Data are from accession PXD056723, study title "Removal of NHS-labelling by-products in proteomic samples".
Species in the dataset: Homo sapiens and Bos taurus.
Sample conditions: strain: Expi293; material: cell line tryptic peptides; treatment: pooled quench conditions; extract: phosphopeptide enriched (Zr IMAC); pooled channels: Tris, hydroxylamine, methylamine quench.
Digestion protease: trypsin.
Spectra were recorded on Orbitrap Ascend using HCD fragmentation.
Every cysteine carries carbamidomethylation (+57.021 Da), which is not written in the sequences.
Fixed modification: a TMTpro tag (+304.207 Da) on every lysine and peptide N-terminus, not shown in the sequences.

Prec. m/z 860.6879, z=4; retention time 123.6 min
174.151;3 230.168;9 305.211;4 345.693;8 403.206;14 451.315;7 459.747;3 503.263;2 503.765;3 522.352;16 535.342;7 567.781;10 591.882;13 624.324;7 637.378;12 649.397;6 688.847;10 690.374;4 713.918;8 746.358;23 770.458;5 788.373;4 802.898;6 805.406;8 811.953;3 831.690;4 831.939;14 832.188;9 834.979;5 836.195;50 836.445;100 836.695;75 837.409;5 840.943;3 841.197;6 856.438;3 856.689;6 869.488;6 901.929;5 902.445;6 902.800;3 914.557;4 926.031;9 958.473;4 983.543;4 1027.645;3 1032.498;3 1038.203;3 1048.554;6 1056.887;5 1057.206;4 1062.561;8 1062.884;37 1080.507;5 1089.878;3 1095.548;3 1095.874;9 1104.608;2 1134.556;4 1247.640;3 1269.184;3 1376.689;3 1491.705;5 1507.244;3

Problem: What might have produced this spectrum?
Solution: RNDDISELEDLS[Phospho]ELEDLKDAK
Estimated confidence: 99%
Close rivals: -

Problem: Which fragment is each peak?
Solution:
ion	m/z
whole tag	305.211
b3(2+)	345.693
b4(2+)	403.206
y1	451.315
b5(2+)	459.747
b6(2+)	503.263
b6(2+)+i	503.765
y2	522.352
y4(2+)	535.342
b7(2+)	567.781
y5(2+)	591.882
b8(2+)	624.324
y3	637.378
y6(2+)	649.397
b9(2+)	688.847
b3	690.374
y7(2+)	713.918
b10(2+)	746.358
y8(2+)	770.458
b4-17	788.373
b11(2+)	802.898
b4	805.406
y9(2+)	834.979
precursor-98(4+)	836.195
precursor-98(4+)+i	836.445
precursor-98(4+)+2i	836.695
b12-98(2+)	837.409
precursor-17(4+)	856.438
precursor-17(4+)+i	856.689
y10-98(2+)	869.488
b13-98(2+)	901.929
y11-98(2+)	926.031
b14-98(2+)	958.473
y12-98(2+)	983.543
b16-98(2+)	1080.507
y14-98(2+)	1104.608
b7	1134.556
b8	1247.640
y17-98(2+)	1269.184
b9	1376.689
b10	1491.705

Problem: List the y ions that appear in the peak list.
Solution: y1, y2, y3, y4, y5, y6, y7, y8 and y9.

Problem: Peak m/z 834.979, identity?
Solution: m/z 834.979 is labelled y9(2+), which refers to the last 9 residues (ELEDLKDAK), charge 2+.

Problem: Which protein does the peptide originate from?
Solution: SWI/SNF-related matrix-associated actin-dependent regulator of chromatin subfamily A containing DEAD/H box 1 (SMARCAD1, Q9H4L7, Homo sapiens), residues 141 to 161.